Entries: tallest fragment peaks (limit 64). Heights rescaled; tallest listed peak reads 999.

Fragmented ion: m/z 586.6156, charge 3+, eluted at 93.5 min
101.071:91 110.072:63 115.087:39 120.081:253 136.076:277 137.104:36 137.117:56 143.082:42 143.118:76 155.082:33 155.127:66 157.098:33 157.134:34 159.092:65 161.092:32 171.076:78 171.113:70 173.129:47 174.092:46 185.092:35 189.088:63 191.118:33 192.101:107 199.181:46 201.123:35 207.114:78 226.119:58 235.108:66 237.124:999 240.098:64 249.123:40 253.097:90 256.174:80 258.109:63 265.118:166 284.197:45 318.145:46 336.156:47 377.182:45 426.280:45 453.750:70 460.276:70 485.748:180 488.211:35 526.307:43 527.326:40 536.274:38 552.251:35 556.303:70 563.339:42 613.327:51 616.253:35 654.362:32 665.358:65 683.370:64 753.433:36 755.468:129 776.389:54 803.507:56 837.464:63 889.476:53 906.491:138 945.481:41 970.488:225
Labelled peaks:
110.072 imm. H
120.081 imm. F
136.076 imm. Y
137.117 y1-H2O+
143.118 int. AV-CO
155.127 y1+
161.092 int. ST-CO
171.076 int. ST-H2O
171.113 int. AV
173.129 int. VT-CO
189.088 int. ST
201.123 int. VT
207.114 int. SF-CO
235.108 int. SF
237.124 a2+
249.123 int. FT
256.174 y2+
265.118 b2+
318.145 int. TSF-H2O
336.156 int. TSF
426.280 y4+
453.750 y8-CH4SO++
485.748 y8++
536.274 y9++
563.339 y5+
616.253 int. PM[Oxidation]YHA
906.491 y8-CH4SO+
970.488 y8+
Matches:
  TYSTSFTPM[Oxidation]YHAVTK[Label:13C(6)15N(2)] [secure]
Modifications: oxidation on M9 and a heavy SILAC label on K15; Calculated mass: 1756.8222 Da; Error: +1.6 ppm; Share of listed intensity explained: 64%; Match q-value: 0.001; Organism: Homo sapiens; Measured neutral mass: 1756.825 Da

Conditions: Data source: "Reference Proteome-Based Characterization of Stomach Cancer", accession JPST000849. The biological source of the sample is Homo sapiens. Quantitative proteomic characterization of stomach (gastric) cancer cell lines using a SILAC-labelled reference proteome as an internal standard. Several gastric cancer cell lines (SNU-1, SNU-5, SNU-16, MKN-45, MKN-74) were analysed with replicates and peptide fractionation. Conditions of this sample: strain: MKN-45; material: cells; health: stomach cancer; fraction: fraction 7. Proteolytic enzyme: trypsin. Mass spectrometer Q Exactive, fragmentation HCD.